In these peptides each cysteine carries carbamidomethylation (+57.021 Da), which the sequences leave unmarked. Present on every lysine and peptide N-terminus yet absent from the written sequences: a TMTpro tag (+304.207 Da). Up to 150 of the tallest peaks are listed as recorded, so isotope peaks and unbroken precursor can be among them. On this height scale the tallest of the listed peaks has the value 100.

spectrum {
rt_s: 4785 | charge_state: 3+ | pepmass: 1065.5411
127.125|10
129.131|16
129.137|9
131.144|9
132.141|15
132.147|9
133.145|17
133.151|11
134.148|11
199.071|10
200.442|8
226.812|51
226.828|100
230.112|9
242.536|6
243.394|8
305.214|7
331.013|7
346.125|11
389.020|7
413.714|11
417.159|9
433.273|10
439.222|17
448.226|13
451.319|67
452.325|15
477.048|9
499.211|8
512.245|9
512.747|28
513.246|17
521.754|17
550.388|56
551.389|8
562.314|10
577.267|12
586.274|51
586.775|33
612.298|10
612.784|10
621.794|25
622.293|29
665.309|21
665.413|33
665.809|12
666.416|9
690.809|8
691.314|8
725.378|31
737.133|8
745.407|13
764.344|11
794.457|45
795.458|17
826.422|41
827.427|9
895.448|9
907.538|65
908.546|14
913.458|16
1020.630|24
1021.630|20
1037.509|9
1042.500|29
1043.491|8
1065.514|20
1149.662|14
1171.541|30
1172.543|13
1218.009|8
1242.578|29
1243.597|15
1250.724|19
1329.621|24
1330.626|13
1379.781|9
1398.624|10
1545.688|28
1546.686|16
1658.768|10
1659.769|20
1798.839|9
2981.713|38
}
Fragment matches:
127.125 reporter ion
129.131 reporter ion
129.137 reporter ion
131.144 reporter ion
132.141 reporter ion
132.147 reporter ion
133.145 reporter ion
133.151 reporter ion
134.148 reporter ion
230.112 int QT
305.214 cleaved tag
346.125 int SEE
417.159 int SEEA
433.273 b2
451.319 y1
452.325 y1 M+1
550.388 y2
551.389 y2 M+1
562.314 b3
665.413 y3
666.416 y3 M+1
725.378 b4
794.457 y4
795.458 y4 M+1
826.422 b5
827.427 b5 M+1
895.448 b6-H2O
907.538 y5
908.546 y5 M+1
913.458 b6
1020.630 y6
1021.630 y6 M+1
1042.500 b7
1149.662 y7
1171.541 b8
1172.543 b8 M+1
1242.578 b9
1250.724 y8
1329.621 b10
1330.626 b10 M+1
1398.624 b11-H2O
1545.688 b12
1546.686 b12 M+1
1658.768 b13
1659.769 b13 M+1
1798.839 b15-H2O
Candidate: GAEYTSEEASSEISAQTEIIEDVK
ID confidence: 99%
PTMs: only the fixed ones
Calculated monoisotopic mass: 3193.6011 Da
Precursor error: +0.1 ppm
Share of listed intensity explained: 57%
Bonds covered: 19 of 23
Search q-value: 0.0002
Precursor neutral mass: 3193.601 Da
Order taken from the database: G1-A2, S11-E12, S14-Q16

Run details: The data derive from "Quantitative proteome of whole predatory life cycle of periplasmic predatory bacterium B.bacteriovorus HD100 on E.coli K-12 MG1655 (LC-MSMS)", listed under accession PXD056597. Biological source: Bdellovibrio bacteriovorus HD100. Conditions of this sample: strain: HD100 and K-12 MG1655; material: cell pellet; genotype: wild type; medium: Ca/HEPES buffer. Digested with trypsin. The mass spectrometer used for acquisition was Orbitrap Fusion Lumos.